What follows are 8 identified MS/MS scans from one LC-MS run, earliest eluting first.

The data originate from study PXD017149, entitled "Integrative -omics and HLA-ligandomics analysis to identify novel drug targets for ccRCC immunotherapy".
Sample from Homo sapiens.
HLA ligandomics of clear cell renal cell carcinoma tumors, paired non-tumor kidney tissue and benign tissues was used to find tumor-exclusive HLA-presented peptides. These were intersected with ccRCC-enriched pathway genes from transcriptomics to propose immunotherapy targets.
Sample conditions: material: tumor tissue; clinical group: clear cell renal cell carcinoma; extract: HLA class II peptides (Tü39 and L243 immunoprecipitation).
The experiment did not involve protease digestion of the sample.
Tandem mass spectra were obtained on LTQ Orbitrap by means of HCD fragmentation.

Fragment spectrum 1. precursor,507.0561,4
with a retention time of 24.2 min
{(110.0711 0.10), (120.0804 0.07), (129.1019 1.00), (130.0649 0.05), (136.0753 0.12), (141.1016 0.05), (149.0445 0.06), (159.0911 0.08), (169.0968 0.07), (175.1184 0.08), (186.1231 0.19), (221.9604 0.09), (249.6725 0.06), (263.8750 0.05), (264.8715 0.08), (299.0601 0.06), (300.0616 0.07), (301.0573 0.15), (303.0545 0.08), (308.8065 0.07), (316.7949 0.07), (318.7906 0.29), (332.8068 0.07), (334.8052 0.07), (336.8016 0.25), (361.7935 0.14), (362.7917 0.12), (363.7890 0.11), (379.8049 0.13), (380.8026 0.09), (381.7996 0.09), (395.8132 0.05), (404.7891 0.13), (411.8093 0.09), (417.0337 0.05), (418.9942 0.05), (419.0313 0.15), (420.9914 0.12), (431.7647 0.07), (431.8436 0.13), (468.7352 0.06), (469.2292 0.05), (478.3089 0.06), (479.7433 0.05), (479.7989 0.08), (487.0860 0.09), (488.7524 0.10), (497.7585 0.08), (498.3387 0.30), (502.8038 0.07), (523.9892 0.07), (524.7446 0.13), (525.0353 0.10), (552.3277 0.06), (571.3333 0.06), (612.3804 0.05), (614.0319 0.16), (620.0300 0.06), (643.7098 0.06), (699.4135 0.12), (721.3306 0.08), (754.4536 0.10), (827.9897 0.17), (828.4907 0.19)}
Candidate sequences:
1) GKGKFAIRPDKKSNPIIR [90%]
Ion assignments:
immonium F 120.0804
b2-NH3 169.0968
y1 175.1184
b2 186.1231
y4++ 249.6725
y8++ 478.3089
y4 498.3387
precursor-NH3++++ 502.8038
y14+++ 552.3277
b6-H2O 571.3333
y5 612.3804
y16+++ 614.0319
y6 699.4135
y13++ 754.4536
y14++ 827.9897
y14++ isotope 828.4907

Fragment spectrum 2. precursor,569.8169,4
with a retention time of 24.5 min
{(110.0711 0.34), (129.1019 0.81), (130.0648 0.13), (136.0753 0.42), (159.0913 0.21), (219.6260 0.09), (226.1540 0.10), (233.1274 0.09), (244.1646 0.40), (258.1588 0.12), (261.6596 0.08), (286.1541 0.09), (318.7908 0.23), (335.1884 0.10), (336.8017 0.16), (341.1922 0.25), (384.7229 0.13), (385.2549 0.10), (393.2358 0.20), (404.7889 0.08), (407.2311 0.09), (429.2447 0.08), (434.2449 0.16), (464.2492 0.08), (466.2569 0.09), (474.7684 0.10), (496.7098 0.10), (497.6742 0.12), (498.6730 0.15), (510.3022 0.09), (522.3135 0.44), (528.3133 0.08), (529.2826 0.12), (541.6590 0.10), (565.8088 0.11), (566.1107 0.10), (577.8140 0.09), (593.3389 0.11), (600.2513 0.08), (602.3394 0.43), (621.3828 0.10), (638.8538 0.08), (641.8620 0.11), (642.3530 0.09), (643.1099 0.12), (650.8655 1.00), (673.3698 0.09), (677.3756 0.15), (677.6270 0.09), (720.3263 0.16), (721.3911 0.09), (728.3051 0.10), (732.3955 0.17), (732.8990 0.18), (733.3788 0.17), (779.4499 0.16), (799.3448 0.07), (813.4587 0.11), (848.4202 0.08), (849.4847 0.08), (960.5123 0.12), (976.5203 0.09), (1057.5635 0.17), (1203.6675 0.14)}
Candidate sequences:
1) KGDKVWVYPPEKKEKGYPK [99%]
Ion assignments:
y1-H2O 129.1019
immonium Y 136.0753
immonium W 159.0913
y2-H2O 226.1540
y2 244.1646
y3 407.2311
b4 429.2447
y11+++ 434.2449
y4 464.2492
b5-H2O 510.3022
b5 528.3133
y10-H2O++ 593.3389
y10++ 602.3394
y11-H2O++ 641.8620
y11-NH3++ 642.3530
y11++ 650.8655
y6 721.3911
y12++ 732.3955
y12++ isotope 732.8990
b7 813.4587
y7 849.4847
b8 976.5203
y10 1203.6675

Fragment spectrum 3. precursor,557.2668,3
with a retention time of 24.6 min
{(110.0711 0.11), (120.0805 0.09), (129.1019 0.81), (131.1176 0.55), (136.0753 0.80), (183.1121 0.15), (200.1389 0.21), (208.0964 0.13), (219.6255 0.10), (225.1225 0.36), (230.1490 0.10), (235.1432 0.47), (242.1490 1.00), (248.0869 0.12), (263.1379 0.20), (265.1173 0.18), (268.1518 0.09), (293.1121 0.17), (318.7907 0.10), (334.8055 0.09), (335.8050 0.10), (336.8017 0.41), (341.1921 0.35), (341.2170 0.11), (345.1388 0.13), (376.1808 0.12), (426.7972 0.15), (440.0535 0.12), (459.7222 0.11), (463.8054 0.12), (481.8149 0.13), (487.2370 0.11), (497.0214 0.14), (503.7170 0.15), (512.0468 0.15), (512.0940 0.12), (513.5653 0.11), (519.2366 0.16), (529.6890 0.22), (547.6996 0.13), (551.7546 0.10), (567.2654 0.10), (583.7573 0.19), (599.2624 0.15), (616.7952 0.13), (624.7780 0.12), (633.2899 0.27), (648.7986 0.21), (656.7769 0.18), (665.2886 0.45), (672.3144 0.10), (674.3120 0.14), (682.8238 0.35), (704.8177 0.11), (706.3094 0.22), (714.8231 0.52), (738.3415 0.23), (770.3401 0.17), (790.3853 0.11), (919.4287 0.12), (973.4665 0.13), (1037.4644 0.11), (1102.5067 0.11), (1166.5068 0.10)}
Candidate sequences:
1) IQVYEGERAM[+15.9949]TKDN [90%]
Ion assignments:
immonium Y 136.0753
b2-NH3 225.1225
b2 242.1490
y2 248.0869
b3 341.2170
y3 376.1808
y9-CH4SO++ 487.2370
y9++ 519.2366
y10-CH4SO++ 551.7546
y10++ 583.7573
y11-CH4SO++ 633.2899
y11-NH3++ 656.7769
y11++ 665.2886
y12-CH4SO++ 682.8238
y12-NH3++ 706.3094
y12++ 714.8231
y13-NH3++ 770.3401
y9-CH4SO 973.4665
y9 1037.4644
y10-CH4SO 1102.5067
y10 1166.5068

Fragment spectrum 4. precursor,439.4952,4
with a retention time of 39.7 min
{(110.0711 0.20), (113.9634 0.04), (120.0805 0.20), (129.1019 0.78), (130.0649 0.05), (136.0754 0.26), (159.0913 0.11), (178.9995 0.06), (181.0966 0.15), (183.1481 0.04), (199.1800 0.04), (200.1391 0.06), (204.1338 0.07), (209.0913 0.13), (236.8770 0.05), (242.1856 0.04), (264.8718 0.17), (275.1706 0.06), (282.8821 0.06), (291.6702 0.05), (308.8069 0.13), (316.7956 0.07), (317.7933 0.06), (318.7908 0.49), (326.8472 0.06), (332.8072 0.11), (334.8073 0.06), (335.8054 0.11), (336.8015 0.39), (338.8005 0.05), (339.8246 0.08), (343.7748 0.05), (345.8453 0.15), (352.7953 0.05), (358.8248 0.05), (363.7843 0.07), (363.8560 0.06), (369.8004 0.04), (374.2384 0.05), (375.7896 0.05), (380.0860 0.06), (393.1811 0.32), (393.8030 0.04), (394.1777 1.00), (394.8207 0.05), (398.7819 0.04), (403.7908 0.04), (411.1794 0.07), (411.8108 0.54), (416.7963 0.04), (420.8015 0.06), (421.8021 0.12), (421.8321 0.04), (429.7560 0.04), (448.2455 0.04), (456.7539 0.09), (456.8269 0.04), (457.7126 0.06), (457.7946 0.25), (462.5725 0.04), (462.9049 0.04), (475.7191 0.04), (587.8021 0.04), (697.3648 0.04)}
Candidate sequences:
1) EPILKWYKDAHVAKG [90%]
Ion assignments:
immonium H 110.0711
immonium Y 136.0754
immonium W 159.0913
y2 204.1338
b2-H2O 209.0913
y3 275.1706
y6++ 291.6702
y4 374.2384
b7-H2O++ 456.7539
y10++ 587.8021
y7 697.3648

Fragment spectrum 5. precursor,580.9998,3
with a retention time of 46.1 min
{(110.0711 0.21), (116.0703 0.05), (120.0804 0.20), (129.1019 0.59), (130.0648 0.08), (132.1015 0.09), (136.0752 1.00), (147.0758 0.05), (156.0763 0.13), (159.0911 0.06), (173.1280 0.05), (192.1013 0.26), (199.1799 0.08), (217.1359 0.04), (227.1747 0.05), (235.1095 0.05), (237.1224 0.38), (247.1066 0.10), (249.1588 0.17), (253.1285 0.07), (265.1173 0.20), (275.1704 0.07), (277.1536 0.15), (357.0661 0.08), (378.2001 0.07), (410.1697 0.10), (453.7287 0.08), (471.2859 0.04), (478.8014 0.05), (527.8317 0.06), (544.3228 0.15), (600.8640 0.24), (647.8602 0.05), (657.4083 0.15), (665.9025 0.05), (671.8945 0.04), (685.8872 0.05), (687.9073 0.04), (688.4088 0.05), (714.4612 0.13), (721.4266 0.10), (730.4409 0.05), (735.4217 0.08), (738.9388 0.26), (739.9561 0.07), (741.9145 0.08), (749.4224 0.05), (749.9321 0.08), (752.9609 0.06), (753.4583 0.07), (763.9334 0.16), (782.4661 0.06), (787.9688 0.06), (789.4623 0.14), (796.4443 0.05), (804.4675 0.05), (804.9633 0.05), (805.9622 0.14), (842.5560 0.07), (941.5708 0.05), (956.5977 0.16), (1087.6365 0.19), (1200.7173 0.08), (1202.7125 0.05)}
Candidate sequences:
1) YTYLIMNKGRLLKAG [99%]
Ion assignments:
immonium Y 136.0752
y2 147.0758
int(LI-CO) 199.1799
int(LI) 227.1747
a2 237.1224
b2-H2O 247.1066
int(YL-CO) 249.1588
b2 265.1173
y3 275.1704
int(YL) 277.1536
int(TYL) 378.2001
b3-H2O 410.1697
y9++ 478.8014
y10++ 544.3228
y11++ 600.8640
y12++ 657.4083
y7 714.4612
y13++ 738.9388
y14++ 789.4623
y8 842.5560
y9 956.5977
y10 1087.6365
y11 1200.7173

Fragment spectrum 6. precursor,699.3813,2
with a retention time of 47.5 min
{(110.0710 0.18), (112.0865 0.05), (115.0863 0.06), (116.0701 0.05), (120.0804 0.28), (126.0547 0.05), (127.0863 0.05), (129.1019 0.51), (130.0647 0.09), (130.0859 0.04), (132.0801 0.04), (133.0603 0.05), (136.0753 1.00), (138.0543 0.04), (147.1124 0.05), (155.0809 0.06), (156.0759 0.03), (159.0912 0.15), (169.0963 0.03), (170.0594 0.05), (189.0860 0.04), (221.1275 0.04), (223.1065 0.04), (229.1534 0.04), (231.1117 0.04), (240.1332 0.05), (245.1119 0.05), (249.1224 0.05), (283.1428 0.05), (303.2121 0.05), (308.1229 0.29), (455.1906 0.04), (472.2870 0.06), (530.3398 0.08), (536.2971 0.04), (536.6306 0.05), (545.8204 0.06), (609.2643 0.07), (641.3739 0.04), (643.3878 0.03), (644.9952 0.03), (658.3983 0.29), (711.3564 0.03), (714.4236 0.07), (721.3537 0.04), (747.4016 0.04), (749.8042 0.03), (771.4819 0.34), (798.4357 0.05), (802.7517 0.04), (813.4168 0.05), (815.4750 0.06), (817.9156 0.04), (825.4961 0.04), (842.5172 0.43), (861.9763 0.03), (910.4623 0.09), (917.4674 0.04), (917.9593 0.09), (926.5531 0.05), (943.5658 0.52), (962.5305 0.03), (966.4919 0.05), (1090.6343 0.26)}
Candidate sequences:
1) SGYFTAIQNLRK [99%]
Ion assignments:
immonium R-NH3 112.0865
immonium F 120.0804
y1-H2O 129.1019
y1-NH3 130.0859
immonium Y 136.0753
y1 147.1124
int(FT-CO) 221.1275
int(FT-H2O) 231.1117
int(FT) 249.1224
y2 303.2121
b3 308.1229
b4 455.1906
y8++ 472.2870
y4 530.3398
y9++ 545.8204
b6-H2O 609.2643
y5-NH3 641.3739
y5 658.3983
y6 771.4819
y7-NH3 825.4961
y7 842.5172
y8 943.5658
y9 1090.6343

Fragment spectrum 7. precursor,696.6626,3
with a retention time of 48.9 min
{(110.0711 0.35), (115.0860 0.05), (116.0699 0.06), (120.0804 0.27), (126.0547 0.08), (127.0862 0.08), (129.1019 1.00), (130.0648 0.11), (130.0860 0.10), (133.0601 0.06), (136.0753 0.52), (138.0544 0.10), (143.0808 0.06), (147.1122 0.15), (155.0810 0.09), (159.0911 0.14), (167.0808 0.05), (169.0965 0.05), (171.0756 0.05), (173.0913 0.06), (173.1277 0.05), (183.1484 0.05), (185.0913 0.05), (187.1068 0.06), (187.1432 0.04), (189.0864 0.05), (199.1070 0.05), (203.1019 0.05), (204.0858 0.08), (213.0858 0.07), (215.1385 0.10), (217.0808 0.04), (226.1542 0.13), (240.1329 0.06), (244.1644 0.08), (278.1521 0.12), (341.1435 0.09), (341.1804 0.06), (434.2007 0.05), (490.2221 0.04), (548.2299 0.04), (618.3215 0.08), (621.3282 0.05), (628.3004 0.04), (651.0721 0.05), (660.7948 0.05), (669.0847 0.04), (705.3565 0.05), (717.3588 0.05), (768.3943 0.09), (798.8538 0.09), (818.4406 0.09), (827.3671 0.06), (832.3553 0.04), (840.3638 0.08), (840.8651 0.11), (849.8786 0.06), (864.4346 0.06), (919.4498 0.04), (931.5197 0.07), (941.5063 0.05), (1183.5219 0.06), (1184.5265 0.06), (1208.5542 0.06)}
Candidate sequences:
1) KPDQFTYTSDHFETIMK [99%]
Ion assignments:
immonium H 110.0711
immonium F 120.0804
y1-H2O 129.1019
y1-NH3 130.0860
immonium Y 136.0753
y1 147.1122
b2 226.1542
y2 278.1521
int(PDQ) 341.1435
b3 341.1804
y5 621.3282
b11++ 660.7948
b6 717.3588
y6 768.3943
b13++ 798.8538
b14-H2O++ 840.3638
b14-NH3++ 840.8651
b10 1183.5219
b10 isotope 1184.5265
y10 1208.5542

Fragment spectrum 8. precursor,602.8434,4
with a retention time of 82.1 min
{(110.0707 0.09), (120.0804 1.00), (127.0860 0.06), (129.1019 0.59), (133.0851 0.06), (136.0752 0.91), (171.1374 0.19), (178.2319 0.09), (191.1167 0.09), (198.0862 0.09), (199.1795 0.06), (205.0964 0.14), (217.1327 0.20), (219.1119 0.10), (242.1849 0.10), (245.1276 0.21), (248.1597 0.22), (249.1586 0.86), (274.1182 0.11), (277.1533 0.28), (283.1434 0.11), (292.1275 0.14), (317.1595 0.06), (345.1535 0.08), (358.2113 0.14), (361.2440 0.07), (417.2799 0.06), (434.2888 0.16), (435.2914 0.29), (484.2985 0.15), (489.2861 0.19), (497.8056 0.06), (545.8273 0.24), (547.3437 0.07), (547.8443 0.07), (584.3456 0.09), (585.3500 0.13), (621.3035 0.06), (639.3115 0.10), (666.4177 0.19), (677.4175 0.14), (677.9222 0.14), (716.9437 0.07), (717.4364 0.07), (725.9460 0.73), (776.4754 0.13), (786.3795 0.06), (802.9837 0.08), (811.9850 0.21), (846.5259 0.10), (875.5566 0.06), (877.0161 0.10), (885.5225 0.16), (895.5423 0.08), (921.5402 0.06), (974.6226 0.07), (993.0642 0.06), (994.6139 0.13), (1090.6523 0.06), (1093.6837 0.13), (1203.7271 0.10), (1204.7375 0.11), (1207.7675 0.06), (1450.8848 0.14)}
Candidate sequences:
1) LYFGSAFATPFLVVRHQLLKT [99%]
Ion assignments:
immonium H 110.0707
immonium F 120.0804
immonium Y 136.0752
int(AF-CO) 191.1167
int(FG) 205.0964
int(PF-CO) 217.1327
int(AF) 219.1119
int(LK) 242.1849
int(PF) 245.1276
y2 248.1597
a2 249.1586
int(FGS-H2O) 274.1182
b2 277.1533
int(FGS) 292.1275
int(PFL) 358.2113
y3 361.2440
y12+++ 484.2985
y8++ 497.8056
y9++ 547.3437
y9++ isotope 547.8443
b6-H2O 621.3035
b6 639.3115
y11++ 677.4175
y11++ isotope 677.9222
y12-H2O++ 716.9437
y12-NH3++ 717.4364
y12++ 725.9460
y13++ 776.4754
b7 786.3795
y14-H2O++ 802.9837
y14++ 811.9850
y15-NH3++ 877.0161
y15++ 885.5225
y7 895.5423
y18++ 993.0642
y8 994.6139
y9 1093.6837
y12 1450.8848